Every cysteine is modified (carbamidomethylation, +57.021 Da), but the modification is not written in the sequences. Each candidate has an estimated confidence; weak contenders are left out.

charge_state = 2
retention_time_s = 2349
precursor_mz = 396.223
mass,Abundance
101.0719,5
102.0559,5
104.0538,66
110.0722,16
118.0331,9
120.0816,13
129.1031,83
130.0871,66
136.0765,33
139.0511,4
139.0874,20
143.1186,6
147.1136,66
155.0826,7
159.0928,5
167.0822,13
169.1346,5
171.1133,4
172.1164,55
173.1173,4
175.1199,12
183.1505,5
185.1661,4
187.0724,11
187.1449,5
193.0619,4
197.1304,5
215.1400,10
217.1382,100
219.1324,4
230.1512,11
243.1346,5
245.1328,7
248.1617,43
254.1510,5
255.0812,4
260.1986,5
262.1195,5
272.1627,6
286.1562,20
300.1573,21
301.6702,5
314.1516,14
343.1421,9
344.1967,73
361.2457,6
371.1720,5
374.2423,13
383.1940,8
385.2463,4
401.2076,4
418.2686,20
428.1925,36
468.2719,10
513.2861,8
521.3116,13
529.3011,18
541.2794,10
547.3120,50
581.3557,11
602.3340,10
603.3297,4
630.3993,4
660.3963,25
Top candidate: MIEGLTK
Posterior probability: 99%
Runners-up: none found
Theoretical neutral mass: 790.4259 Da; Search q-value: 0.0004; Protein match: RuvB-like helicase 2 (RVB2, Q5AGZ9); Neutral mass: 790.431 Da
Interpreted peaks:
* 102.06 = immonium E
* 104.05 = immonium M
* 129.10 = y_1-18
* 130.09 = y_1-17
* 143.12 = int GL-28
* 147.11 = y_1
* 171.11 = int GL
* 187.07 = int EG
* 187.14 = int LT-28
* 197.13 = int LT-18
* 215.14 = int LT
* 217.14 = a_2
* 230.15 = y_2-18
* 243.13 = int IE
* 245.13 = b_2
* 248.16 = y_2
* 254.15 = int GLT-18
* 272.16 = int GLT
* 300.16 = int IEG
* 361.25 = y_3
* 401.21 = int EGLT
* 418.27 = y_4
* 529.30 = y_5-18
* 547.31 = y_5
* 660.40 = y_6

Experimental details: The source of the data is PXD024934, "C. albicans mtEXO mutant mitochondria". The sample material stems from Candida albicans. The sample: material: isolated mitochondria; extract: FASP trypsin digest. Digestion: trypsin. Instrument used: LTQ Orbitrap Elite. Fragmentation used: HCD.